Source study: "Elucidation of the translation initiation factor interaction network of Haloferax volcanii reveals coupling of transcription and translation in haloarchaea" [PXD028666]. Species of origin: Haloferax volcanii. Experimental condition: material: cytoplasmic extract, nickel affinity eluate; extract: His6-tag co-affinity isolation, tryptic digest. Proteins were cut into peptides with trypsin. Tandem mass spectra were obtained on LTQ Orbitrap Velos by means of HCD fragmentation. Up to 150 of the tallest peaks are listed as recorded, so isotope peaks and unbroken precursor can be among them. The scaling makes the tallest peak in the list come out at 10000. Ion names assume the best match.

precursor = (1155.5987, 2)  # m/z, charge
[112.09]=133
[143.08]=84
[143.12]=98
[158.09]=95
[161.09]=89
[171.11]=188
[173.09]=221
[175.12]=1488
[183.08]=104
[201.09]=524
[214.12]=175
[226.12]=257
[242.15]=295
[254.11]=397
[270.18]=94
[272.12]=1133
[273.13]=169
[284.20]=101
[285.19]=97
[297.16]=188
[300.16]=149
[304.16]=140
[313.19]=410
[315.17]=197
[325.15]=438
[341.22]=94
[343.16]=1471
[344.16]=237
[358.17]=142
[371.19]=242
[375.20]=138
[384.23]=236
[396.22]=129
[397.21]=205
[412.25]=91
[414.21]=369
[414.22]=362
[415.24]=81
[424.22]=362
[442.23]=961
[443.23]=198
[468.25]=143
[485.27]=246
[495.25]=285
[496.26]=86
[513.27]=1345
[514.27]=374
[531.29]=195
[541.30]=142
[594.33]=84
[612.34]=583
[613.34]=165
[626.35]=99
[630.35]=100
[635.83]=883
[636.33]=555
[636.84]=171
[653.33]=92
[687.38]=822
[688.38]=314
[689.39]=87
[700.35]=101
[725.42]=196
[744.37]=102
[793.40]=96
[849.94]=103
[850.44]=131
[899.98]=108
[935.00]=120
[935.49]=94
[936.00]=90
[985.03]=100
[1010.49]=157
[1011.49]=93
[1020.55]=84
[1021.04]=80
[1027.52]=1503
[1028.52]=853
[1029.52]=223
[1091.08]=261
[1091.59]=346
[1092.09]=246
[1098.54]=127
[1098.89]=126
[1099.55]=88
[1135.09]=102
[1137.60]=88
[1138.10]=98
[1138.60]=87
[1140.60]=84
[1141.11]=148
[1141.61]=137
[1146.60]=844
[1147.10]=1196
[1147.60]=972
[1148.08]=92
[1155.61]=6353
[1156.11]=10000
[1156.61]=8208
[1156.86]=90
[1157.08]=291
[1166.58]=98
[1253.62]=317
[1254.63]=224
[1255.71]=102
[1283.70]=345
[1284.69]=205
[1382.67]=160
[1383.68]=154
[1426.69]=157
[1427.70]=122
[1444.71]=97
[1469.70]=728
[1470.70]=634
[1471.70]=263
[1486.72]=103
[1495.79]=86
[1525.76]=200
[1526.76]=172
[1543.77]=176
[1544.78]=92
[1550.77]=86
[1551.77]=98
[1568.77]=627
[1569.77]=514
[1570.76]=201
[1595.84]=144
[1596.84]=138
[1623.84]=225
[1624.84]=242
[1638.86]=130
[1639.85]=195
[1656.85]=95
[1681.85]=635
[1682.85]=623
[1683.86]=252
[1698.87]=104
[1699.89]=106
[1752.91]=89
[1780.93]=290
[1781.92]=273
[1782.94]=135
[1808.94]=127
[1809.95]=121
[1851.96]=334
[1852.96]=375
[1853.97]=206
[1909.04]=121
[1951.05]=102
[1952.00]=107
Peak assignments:
parent²⁺ M+1	1156.11
parent²⁺ M+2	1156.61
parent²⁺	1155.61
y11	1027.52
y1	175.12
b4	343.16
b6	513.27
parent-H2O²⁺ M+1	1147.10
b3	272.12
parent-H2O²⁺ M+2	1147.60
b5	442.23
y13²⁺	635.83
y11 M+1	1028.52
parent-H2O²⁺	1146.60
y7	687.38
y15-NH3	1469.70
y17-NH3	1681.85
y15-NH3 M+1	1470.70
y16-NH3	1568.77
y17-NH3 M+1	1682.85
b7	612.34
y13²⁺ M+1	636.33
b2	201.09
y16-NH3 M+1	1569.77
b4-H2O	325.15
internal-AAAV	313.19
b3-H2O	254.11
y19-NH3 M+1	1852.96
b6 M+1	514.27
b5-H2O	424.22
y23²⁺ M+1	1091.59
b13	1283.70
y19-NH3	1851.96
y13-NH3	1253.62
y7 M+1	688.38
internal-AAV	242.15
y18-NH3	1780.93
b6-H2O	495.25
y18-NH3 M+1	1781.92
y15-NH3 M+2	1471.70
y23²⁺	1091.08
y17-NH3 M+2	1683.86
a6	485.27
y23²⁺ M+2	1092.09
b17 M+1	1624.84
b4 M+1	344.16
b17	1623.84
y13-NH3 M+1	1254.63
y11 M+2	1029.52
a2	173.09
y19-NH3 M+2	1853.97
b13 M+1	1284.69
y16-NH3 M+2	1570.76
b5 M+1	443.23
a4	315.17
b8	725.42
y5	531.29
internal-AV	171.11
internal-AAA	214.12
y13²⁺ M+2	636.84
b3 M+1	273.13
b7 M+1	613.34
y14-NH3	1382.67
y11-NH3	1010.49
y14-NH3 M+1	1383.68
internal-VAE	300.16
a17	1595.84
y3-NH3	358.17
y2	304.16
y3	375.20
a17 M+1	1596.84
immonium R-NH3	112.09
y17²⁺ M+1	850.44
y19²⁺	935.00
b2-H2O	183.08
y17	1698.87
y15	1486.72
y17²⁺	849.94
y14²⁺	700.35
internal-AVL	284.20
y6	630.35
internal-AV-CO	143.12
y16²⁺	793.40
y1-NH3	158.09
internal-VAV	270.18
internal-AVAV	341.22
y11-NH3 M+1	1011.49
y7 M+2	689.39
b6-H2O M+1	496.26
internal-AA	143.08
b7-H2O	594.33
Top candidate: EAAAVAVLVSESRPGGEGVGVAER
Assignment confidence: good
Molecular formula: C97H164N30O35
Error: -6.4 ppm
Explained intensity: 88%
Bonds covered: 18 of 23
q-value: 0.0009
Observed mass: 2309.183 Da
Cleavage: one end was not made by the enzyme
Stretches of unproven order: S12-R13, P14-E17, G20-V21